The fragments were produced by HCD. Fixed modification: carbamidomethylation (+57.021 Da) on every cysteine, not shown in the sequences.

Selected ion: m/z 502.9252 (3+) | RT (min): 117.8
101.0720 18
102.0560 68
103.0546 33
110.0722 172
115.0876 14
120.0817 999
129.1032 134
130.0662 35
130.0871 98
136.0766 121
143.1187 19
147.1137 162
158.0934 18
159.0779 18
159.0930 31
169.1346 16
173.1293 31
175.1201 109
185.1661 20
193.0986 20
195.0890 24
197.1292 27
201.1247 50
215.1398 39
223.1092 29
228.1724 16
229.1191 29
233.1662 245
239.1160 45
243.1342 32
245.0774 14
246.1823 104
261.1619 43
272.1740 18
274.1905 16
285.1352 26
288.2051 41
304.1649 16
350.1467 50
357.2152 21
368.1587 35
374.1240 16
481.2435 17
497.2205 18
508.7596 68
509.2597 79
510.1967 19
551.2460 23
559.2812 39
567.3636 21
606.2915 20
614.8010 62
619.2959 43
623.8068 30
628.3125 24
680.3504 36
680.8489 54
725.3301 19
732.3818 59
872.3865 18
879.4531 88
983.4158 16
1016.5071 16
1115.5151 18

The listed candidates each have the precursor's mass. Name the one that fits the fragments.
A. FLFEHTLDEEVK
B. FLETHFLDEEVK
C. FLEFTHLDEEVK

Selected: B, FLETHFLDEEVK. The b and y ion matches total 7 for A, 12 for B and 8 for C.

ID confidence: almost certain, 99%
Peaks accounted for: {"immonium E": 102.0560, "immonium H": 110.0722, "immonium F": 120.0817, "y1-H2O": 129.1032, "y1-NH3": 130.0871, "y1": 147.1137, "LD-CO internal": 201.1247, "LE-CO internal": 215.1398, "y2-H2O": 228.1724, "LD internal": 229.1191, "a2": 233.1662, "TH internal": 239.1160, "LE internal": 243.1342, "DE internal": 245.0774, "y2": 246.1823, "b2": 261.1619, "HF internal": 285.1352, "ETH-H2O internal": 350.1467, "y3-H2O": 357.2152, "ETH internal": 368.1587, "DEE internal": 374.1240, "LETH internal": 481.2435, "y8 2+": 508.7596, "y8 2+ isotope": 509.2597, "y9 2+": 559.2812, "y10-H2O 2+": 614.8010, "y5": 619.2959, "y10 2+": 623.8068, "b5": 628.3125, "y11 2+": 680.3504, "y11 2+ isotope": 680.8489, "y6": 732.3818, "y7": 879.4531, "y8": 1016.5071}